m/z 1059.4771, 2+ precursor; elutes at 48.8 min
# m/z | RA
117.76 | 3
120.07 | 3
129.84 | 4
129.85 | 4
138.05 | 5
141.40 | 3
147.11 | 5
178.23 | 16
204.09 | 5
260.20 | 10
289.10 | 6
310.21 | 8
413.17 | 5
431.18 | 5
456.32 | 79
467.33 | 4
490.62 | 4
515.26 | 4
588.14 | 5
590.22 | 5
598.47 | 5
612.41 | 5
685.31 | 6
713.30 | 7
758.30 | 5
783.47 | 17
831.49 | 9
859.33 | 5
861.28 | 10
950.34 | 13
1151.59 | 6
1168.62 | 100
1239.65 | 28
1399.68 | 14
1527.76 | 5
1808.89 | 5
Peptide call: EVDSC(cam)QC(cam)APC(cam)QGNGVPVLK
Probability correct: 0.99
Also possible: nothing close
Modified residues: carbamidomethylation on C5, carbamidomethylation on C7 and carbamidomethylation on C10; Formula: C85H140N26O31S3; Theoretical neutral mass: 2116.9340 Da; Precursor mass error: +2.7 ppm; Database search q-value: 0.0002; Order not fixed by the main ion series: E1-S4, P9-Q11, G12-N13, G14-V15, P16-V17
Matched peaks: 147.11 y(1) +K, 260.20 y(2) +L, 456.32 y(4) +PV, 612.41 y(6) +GV, 783.47 y(8) +GN, 1168.62 y(11) +PC(cam)Q, 1239.65 y(12) +A, 1399.68 y(13) +C(cam), 1527.76 y(14) +Q, 431.18 b(4), 950.34 b(8), 1151.59 y(11)-NH3, 413.17 b(4)-H2O, 861.28 b(7)-H2O, 289.10 internal C(cam)Q, 310.21 internal PVL

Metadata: Cleavage enzyme: trypsin. Recorded with HCD fragmentation (instrument: Orbitrap Fusion Lumos).